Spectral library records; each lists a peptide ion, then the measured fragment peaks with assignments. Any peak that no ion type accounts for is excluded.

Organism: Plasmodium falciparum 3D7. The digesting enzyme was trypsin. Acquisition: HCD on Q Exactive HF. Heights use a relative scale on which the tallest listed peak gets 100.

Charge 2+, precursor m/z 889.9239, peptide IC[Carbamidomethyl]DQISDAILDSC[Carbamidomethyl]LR
BEGIN PEAKS
mz[133.043]=5 imm C(cam);
mz[173.128]=28 int. IS-CO;
mz[175.119]=12 y1;
mz[183.113]=5 int. IS-H2O;
mz[199.181]=12 int. IL-CO;
mz[201.123]=6 int. IS;
mz[227.176]=6 int. IL;
mz[244.092]=13 int. DQ;
mz[246.128]=9 a2;
mz[274.123]=31 b2;
mz[276.065]=15 int. C[Carbamidomethyl]D;
mz[357.175]=7 int. DQI;
mz[389.145]=11 b3;
mz[404.123]=38 int. C[Carbamidomethyl]DQ;
mz[489.210]=7 a4;
mz[517.206]=24 b4;
mz[535.266]=52 y4;
mz[630.289]=7 b5;
mz[650.294]=20 y5;
mz[763.377]=37 y6;
mz[876.462]=23 y7;
mz[947.499]=40 y8;
mz[1062.526]=23 y9;
mz[1149.557]=100 y10;
mz[1262.645]=28 y11;
mz[1373.666]=8 y12-NH3;
mz[1390.698]=9 y12;
mz[1505.728]=22 y13
END PEAKS
How sure: very strong

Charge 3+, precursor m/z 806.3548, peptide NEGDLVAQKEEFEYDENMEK
BEGIN PEAKS
mz[185.165]=12 int. LV-CO;
mz[200.104]=24 int. AQ;
mz[213.160]=14 int. LV;
mz[216.098]=100 a2;
mz[226.082]=55 b2-H2O;
mz[227.066]=15 b2-NH3;
mz[229.118]=12 int. DL;
mz[244.093]=83 b2;
mz[258.145]=41 y2-H2O;
mz[276.156]=27 y2;
mz[277.119]=14 int. EF;
mz[284.089]=20 b3-NH3;
mz[286.140]=45 int. GDL;
mz[299.172]=11 int. VAQ;
mz[301.114]=11 b3;
mz[302.098]=15 int. EGD;
mz[359.121]=14 int. DEN;
mz[369.177]=16 int. KEE-H2O;
mz[385.210]=15 int. GDLV;
mz[387.188]=14 int. KEE;
mz[399.114]=26 b4-NH3;
mz[407.200]=23 y3;
mz[416.141]=36 b4;
mz[457.244]=17 int. AQKE;
mz[501.232]=11 a5;
mz[521.240]=38 y4;
mz[529.226]=12 b5;
mz[632.269]=13 y5-H2O;
mz[650.283]=43 y5;
mz[765.312]=53 y6;
mz[795.838]=17 y12(2+);
mz[796.336]=19 y12(2+)+i;
mz[851.360]=18 y13-NH3(2+);
mz[895.385]=14 y14(2+);
mz[928.373]=64 y7;
mz[1057.415]=48 y8;
mz[1087.482]=14 y18(2+);
mz[1204.485]=46 y9;
mz[1333.528]=36 y10;
mz[1444.557]=17 y11-H2O;
mz[1462.568]=49 y11;
mz[1590.673]=29 y12;
mz[1789.775]=16 y14
END PEAKS
How sure: very strong

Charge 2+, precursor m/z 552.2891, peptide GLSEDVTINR
BEGIN PEAKS
mz[84.045]=16 imm E-H2O;
mz[86.097]=100 imm L/I;
mz[87.056]=5 imm N;
mz[102.055]=6 imm E;
mz[112.087]=4 imm R-NH3;
mz[143.118]=80 a2;
mz[158.092]=5 y1-NH3;
mz[171.113]=37 b2;
mz[173.129]=8 int. LS-CO;
mz[175.119]=24 y1;
mz[183.112]=5 int. LS-H2O;
mz[187.145]=4 int. TI-CO;
mz[189.086]=15 int. SE-CO;
mz[199.071]=6 int. SE-H2O;
mz[201.123]=7 int. LS;
mz[215.139]=7 int. TI;
mz[217.082]=17 int. SE;
mz[240.133]=13 b3-H2O;
mz[258.145]=9 b3;
mz[272.133]=8 y2-NH3;
mz[289.161]=11 y2;
mz[332.107]=14 int. SED;
mz[402.246]=11 y3;
mz[503.294]=30 y4;
mz[602.360]=24 y5;
mz[717.389]=42 y6;
mz[846.425]=18 y7;
mz[915.449]=4 y8-H2O;
mz[933.464]=46 y8
END PEAKS
How sure: very strong

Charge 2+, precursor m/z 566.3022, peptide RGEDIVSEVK
BEGIN PEAKS
mz[84.045]=15 imm E-H2O;
mz[84.082]=53 imm K-NH3;
mz[86.097]=50 imm L/I;
mz[102.056]=31 imm E;
mz[112.087]=11 imm R-NH3;
mz[129.103]=100 y1-H2O;
mz[130.087]=38 y1-NH3;
mz[147.113]=67 y1;
mz[228.171]=8 y2-H2O;
mz[246.182]=34 y2;
mz[357.214]=9 y3-H2O;
mz[458.199]=26 b4;
mz[571.283]=25 b5;
mz[642.357]=7 a6;
mz[670.352]=19 b6;
mz[739.377]=13 b7-H2O;
mz[757.391]=20 b7;
mz[858.437]=28 a8;
mz[869.400]=6 b8-NH3;
mz[886.429]=71 b8;
mz[985.495]=10 b9
END PEAKS
How sure: very strong